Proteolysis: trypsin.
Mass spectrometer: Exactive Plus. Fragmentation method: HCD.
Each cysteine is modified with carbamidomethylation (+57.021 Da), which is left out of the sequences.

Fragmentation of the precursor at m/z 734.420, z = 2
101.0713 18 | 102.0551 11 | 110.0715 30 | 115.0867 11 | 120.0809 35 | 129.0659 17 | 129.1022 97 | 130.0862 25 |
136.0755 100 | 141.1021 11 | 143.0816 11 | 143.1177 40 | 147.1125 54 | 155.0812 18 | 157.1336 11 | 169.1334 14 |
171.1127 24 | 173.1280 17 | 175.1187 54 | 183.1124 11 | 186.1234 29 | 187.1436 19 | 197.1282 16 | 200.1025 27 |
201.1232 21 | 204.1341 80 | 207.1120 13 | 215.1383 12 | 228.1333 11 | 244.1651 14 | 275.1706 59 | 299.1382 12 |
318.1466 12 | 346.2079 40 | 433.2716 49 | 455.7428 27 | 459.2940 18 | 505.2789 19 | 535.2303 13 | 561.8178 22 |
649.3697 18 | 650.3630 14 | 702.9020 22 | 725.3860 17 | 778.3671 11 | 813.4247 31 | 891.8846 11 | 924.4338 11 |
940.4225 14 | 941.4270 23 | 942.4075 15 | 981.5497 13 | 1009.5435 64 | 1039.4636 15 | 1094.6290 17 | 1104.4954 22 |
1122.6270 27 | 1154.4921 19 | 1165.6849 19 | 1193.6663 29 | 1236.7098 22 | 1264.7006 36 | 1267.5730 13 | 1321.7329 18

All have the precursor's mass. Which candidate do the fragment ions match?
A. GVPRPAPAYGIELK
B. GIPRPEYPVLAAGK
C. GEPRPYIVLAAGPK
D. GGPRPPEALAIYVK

B
Counting the matched b and y ions gives 2 for A, 17 for B, 4 for C and 2 for D.

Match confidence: 0.99
Assigned peaks: {"136.0755": "imm. Y", "129.1022": "y1-H2O", "204.1341": "y2", "1009.5435": "b9", "275.1706": "y3", "147.1125": "y1", "143.1177": "a2", "346.2079": "y4", "1264.7006": "b12", "813.4247": "b7", "1193.6663": "b11", "186.1234": "y2-H2O", "200.1025": "int(AAG)", "455.7428": "b8²⁺", "1122.6270": "b10", "130.0862": "y1-NH3", "171.1127": "b2", "561.8178": "b10²⁺", "1236.7098": "a12", "505.2789": "b9²⁺", "649.3697": "y12²⁺", "459.2940": "y5", "101.0713": "int(AG-CO)", "1321.7329": "b13", "1094.6290": "a10", "129.0659": "int(AG)", "197.1282": "int(PV)", "169.1334": "int(PV-CO)", "650.3630": "b6", "981.5497": "a9", "115.0867": "int(AA-CO)", "102.0551": "imm. E", "143.0816": "int(AA)"}